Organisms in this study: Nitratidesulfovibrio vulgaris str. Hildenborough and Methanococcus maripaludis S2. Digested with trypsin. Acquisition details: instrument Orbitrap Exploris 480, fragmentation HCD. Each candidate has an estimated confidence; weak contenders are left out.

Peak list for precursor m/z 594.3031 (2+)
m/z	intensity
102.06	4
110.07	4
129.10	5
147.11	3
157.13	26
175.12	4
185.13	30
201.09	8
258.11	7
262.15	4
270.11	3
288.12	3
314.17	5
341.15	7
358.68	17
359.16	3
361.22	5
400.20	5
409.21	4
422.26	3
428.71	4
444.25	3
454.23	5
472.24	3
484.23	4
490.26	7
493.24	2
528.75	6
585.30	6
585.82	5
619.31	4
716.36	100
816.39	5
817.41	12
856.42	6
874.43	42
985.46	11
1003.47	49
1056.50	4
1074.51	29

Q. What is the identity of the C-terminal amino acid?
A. Arginine (R).

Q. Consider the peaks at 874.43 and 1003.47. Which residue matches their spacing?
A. The peaks are 129.04 apart, matching glutamate (E) with residue mass 129.04.

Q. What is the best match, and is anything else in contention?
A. IAEGTPEEVSR (confidence 99%)

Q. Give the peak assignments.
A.
* 102.06 = imm(E)
* 157.13 = a2
* 175.12 = y1
* 185.13 = b2
* 201.09 = int AE
* 258.11 = int AEG
* 262.15 = y2
* 270.11 = int EGT-H2O
* 288.12 = int EGT
* 314.17 = b3
* 358.68 = y6^2
* 359.16 = int AEGT
* 361.22 = y3
* 400.20 = y7-H2O^2
* 409.21 = y7^2
* 428.71 = y8-H2O^2
* 444.25 = a5
* 454.23 = b5-H2O
* 472.24 = b5
* 490.26 = y4
* 493.24 = y9-H2O^2
* 528.75 = y10-H2O^2
* 585.30 = precursor-H2O^2
* 619.31 = y5
* 716.36 = y6
* 817.41 = y7
* 856.42 = y8-H2O
* 874.43 = y8
* 985.46 = y9-H2O
* 1003.47 = y9
* 1056.50 = y10-H2O
* 1074.51 = y10